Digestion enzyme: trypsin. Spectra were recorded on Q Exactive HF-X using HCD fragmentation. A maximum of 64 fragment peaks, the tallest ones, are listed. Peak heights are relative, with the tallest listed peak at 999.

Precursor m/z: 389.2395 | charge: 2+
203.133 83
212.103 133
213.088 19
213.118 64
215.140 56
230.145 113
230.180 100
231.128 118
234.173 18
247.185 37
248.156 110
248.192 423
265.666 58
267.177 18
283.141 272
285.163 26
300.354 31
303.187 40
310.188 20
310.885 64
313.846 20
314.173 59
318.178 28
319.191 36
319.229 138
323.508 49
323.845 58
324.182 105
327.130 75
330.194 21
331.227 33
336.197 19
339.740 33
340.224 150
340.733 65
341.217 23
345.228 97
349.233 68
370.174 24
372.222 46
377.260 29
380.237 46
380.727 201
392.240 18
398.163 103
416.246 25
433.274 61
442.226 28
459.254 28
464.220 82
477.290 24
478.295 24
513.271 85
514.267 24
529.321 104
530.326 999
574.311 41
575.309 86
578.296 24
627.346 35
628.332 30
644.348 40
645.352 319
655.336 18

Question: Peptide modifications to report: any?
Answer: Affirmative: a SILAC label on K1 and a SILAC label on K7.

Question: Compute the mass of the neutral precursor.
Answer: Take the m/z, subtract 1.00728, multiply what remains by 2, and you get 776.464 Da.

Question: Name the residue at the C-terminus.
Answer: The residue is lysine (K).

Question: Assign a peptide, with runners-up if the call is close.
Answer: {"K(+4)DPNAPK(+4)": "secure, 99%"}

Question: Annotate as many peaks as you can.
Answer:
212.103,int(PN)
213.088,int(DP)
230.145,b2-H2O+
230.180,y2-H2O+
231.128,b2-NH3+
248.156,b2+
248.192,y2+
265.666,y5++
283.141,int(PNA)
314.173,b6++
319.229,y3+
327.130,int(DPN)
380.237,prec-H2O++
380.727,prec-NH3++
416.246,y4-NH3+
433.274,y4+
442.226,b4-NH3+
459.254,b4+
530.326,y5+
627.346,b6+
628.332,y6-NH3+
645.352,y6+

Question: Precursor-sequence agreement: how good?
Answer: That is an error of +1.6 ppm, since the calculated m/z is 389.2389.

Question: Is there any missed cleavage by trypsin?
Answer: There are none.